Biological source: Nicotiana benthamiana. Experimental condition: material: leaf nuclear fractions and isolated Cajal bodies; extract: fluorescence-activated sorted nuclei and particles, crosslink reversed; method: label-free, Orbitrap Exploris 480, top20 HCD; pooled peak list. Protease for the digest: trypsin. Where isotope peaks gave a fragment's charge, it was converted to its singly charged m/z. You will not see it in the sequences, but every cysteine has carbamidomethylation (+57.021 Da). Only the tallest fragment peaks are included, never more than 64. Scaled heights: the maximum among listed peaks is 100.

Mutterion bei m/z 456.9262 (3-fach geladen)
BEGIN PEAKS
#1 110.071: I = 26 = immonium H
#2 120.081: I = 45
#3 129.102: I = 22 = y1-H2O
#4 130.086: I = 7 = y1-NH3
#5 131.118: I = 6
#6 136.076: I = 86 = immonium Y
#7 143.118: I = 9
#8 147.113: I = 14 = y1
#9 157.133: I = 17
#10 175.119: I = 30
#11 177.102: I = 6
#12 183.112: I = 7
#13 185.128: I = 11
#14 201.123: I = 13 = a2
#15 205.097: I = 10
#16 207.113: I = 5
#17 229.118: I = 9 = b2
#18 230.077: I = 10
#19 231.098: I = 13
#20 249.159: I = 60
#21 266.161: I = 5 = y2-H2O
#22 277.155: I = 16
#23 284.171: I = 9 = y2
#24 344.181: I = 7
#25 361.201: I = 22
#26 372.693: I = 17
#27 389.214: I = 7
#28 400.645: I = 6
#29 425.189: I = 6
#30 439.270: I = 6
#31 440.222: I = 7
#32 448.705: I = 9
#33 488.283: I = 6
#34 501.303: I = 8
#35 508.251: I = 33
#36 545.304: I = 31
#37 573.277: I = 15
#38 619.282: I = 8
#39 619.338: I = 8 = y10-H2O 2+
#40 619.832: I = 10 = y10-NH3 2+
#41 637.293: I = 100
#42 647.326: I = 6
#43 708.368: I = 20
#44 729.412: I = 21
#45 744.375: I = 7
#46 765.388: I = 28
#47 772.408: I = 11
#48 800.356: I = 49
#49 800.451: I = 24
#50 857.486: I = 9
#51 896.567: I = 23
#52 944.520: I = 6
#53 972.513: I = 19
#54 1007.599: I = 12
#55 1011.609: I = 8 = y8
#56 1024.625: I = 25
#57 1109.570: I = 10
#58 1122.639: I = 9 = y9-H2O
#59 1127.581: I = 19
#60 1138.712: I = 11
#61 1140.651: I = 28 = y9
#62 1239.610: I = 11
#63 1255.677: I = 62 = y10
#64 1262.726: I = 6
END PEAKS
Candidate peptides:
  LDELVRPYVHK (confidence 0.98)
Modifications: none
Monoisotopic mass: 1367.7561 Da
Precursor mass error: +0.5 ppm
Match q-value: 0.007
Measured neutral mass: 1367.757 Da